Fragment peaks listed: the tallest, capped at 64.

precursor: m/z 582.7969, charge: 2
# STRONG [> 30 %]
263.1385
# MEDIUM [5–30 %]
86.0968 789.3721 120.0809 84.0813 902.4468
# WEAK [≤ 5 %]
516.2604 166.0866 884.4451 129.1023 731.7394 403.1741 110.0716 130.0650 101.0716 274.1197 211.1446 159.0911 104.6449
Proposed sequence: C(+57.02)K(+114.04)ISWIPF
Posterior probability: 99%
Modified residues: carbamidomethylation on C1 and a diglycine remnant of ubiquitin on K2 | Elemental formula: C55H81N13O13S | Theoretical neutral mass: 1163.5798 Da | Bonds covered: 5 of 7 | Organism: Mus musculus | Neutral mass: 1163.579 Da | Cleavage: one end was not made by the enzyme
Peak identities: imm. L/I at 86.0968; imm. F at 120.0809; imm. W at 159.0911; y1 at 166.0866; internal IP at 211.1446; y2 at 263.1385; internal SW at 274.1197; b2 at 403.1741; b3 at 516.2604; b5 at 789.3721; b6-H2O at 884.4451; b6 at 902.4468

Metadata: The origin of the sample is Mus musculus. Cleavage enzyme: trypsin. MS/MS on Q Exactive, fragmentation by HCD.